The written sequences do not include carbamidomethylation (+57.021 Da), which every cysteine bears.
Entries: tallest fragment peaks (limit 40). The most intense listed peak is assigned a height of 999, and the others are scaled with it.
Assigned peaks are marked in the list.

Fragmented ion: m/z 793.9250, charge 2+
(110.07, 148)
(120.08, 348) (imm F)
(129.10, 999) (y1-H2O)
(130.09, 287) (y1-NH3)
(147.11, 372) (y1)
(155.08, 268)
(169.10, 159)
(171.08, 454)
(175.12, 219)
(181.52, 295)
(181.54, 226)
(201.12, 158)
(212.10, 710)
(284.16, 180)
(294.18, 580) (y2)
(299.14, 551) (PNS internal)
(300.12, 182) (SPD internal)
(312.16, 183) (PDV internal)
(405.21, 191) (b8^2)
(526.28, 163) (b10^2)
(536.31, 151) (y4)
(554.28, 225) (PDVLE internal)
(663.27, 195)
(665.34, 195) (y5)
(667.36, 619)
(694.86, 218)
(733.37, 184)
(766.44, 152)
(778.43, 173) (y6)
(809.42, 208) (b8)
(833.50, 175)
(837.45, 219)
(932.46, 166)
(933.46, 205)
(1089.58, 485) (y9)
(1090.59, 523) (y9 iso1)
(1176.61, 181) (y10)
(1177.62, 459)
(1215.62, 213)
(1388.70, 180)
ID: KAPNSPDVLEIEFK, probability 0.99
PTMs: none
Formula: C72H115N17O23
Calculated monoisotopic mass: 1585.8352 Da
Error: +0.2 ppm
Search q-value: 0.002
Termini: one end was not made by the enzyme

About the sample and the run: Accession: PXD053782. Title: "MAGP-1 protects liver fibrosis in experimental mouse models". Taxonomy: Mus musculus. The sample was digested using trypsin. Fragmentation was carried out by HCD, with LTQ Orbitrap Elite as the instrument.